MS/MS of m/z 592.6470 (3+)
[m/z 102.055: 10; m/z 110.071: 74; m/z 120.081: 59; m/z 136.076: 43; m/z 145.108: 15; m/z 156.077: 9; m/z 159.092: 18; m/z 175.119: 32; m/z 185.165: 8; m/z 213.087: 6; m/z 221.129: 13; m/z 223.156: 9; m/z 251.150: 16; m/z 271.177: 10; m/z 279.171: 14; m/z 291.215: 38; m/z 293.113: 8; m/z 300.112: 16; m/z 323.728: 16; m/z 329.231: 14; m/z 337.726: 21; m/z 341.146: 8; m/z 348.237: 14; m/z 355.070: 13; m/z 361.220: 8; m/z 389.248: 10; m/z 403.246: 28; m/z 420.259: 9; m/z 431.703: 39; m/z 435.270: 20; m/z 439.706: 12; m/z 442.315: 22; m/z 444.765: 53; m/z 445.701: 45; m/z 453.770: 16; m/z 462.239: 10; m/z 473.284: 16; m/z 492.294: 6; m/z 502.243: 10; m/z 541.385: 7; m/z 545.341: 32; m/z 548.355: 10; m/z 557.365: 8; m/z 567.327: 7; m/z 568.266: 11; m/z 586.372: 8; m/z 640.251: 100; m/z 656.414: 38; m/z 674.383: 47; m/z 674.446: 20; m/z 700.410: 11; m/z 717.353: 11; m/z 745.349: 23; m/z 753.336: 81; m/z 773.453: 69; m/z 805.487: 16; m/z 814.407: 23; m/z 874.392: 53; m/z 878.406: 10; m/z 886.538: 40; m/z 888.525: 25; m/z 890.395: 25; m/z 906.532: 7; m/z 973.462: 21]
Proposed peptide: [iTRAQ4plex]-AILVDLEPGTM[Oxidation]DSVR
Confidence: very likely, 90%
Alternatives: none found
Elemental formula: C73[13C]3H130N19[15N]O26S
Share of listed intensity explained: 13%
Measured neutral mass: 1774.919 Da
Fragment assignments: 102.06: immonium E; 145.11: intact tag; 175.12: y1; 329.23: b2; 361.22: y3; 439.71: y8++; 442.32: b3; 541.39: b4; 656.41: b5; 717.35: y7-CH4SO; 814.41: y8-CH4SO; 878.41: y8

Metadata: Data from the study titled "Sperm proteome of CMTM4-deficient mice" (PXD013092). Source species: Mus musculus. Experimental condition: material: sperm; itraq mix: Cmtm4 knockout and wild type. enzyme=trypsin. Instrument = Q Exactive.